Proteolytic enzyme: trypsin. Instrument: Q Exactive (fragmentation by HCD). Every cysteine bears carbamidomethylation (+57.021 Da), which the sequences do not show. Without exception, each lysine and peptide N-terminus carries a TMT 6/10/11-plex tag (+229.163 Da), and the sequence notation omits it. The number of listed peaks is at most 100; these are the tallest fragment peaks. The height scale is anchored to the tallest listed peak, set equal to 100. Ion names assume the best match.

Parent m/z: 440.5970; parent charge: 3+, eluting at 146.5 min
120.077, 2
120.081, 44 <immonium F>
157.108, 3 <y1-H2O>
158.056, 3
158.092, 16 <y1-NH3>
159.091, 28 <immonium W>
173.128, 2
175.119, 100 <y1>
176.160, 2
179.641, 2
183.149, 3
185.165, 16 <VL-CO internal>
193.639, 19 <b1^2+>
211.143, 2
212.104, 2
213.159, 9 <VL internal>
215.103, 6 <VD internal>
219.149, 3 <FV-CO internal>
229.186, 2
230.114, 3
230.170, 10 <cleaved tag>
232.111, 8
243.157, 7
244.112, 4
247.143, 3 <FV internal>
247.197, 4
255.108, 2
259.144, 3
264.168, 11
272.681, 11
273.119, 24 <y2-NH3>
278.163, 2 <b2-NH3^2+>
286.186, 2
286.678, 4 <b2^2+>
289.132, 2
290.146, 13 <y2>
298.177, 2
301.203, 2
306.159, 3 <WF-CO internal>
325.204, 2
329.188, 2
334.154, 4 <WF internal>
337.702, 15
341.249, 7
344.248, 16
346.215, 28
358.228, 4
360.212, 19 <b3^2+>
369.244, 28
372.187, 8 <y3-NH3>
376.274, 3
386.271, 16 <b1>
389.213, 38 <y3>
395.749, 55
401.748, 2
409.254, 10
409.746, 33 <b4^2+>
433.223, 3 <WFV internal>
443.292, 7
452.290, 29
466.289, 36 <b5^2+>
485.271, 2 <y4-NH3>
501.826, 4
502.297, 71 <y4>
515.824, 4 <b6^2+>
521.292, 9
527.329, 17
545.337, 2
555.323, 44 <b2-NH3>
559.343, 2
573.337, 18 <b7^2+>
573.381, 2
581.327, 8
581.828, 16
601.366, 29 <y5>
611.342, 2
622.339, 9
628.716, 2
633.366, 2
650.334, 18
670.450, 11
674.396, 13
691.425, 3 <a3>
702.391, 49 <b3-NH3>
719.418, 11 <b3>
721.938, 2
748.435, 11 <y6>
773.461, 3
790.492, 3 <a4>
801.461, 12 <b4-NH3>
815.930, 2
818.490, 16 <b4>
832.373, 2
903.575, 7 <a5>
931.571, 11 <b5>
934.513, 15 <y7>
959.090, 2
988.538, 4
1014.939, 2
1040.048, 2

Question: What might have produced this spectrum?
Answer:
1. RWFVLVDR, 0.99

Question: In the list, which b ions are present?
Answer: b1, b2, b3, b4, b5, b6 and b7.

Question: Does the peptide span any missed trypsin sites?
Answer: No cut occurred after R1, so the count is 1.

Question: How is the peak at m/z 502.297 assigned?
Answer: mz=502.297; ion=y4; description=the last 4 residues (LVDR), charge 1+

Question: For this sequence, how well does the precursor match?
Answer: m/z (calc) = 440.5977; error = -1.6 ppm.